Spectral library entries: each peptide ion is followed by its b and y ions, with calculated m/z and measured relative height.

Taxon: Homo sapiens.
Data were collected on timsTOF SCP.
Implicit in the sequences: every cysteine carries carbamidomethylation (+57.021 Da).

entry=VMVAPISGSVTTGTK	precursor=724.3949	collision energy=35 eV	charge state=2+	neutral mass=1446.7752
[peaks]
231.116|0.323 (b2)
305.182|0.513 (y3)
330.185|0.263 (b3)
401.222|1.000 (b4)
406.230|0.539 (y4)
498.274|0.349 (b5)
507.277|0.427 (y5)
611.359|0.341 (b6)
750.399|0.280 (y8)
755.412|0.216 (b8)
837.431|0.271 (y9)
950.515|0.297 (y10)
1047.568|0.427 (y11)
1118.605|0.409 (y12)
//

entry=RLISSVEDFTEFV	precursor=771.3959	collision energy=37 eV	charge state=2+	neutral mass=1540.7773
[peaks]
265.155|0.774 (y2)
495.245|0.948 (y4)
557.341|0.391 (b5)
656.409|0.870 (b6)
900.479|0.400 (b8)
1148.595|0.591 (b10)
1277.637|1.000 (b11)
//

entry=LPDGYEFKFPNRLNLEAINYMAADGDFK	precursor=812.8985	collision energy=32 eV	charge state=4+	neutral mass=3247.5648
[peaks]
294.181|0.473 (y2)
409.208|0.504 (y3)
427.689|0.595 (y8^2)
466.230|0.252 (y4)
509.221|0.509 (y9^2)
549.269|0.522 (b9^2)
566.242|0.401 (y10^2)
581.257|0.563 (y5)
622.784|0.356 (y11^2)
652.294|0.365 (y6)
675.298|0.041 (b6)
723.331|1.000 (y7)
854.371|0.833 (y8)
967.494|0.428 (b16^2)
1003.013|0.378 (b17^2)
1017.435|0.473 (y9)
1059.555|0.423 (b18^2)
1097.530|0.113 (b9)
1116.576|0.311 (b19^2)
1131.478|0.428 (y10)
//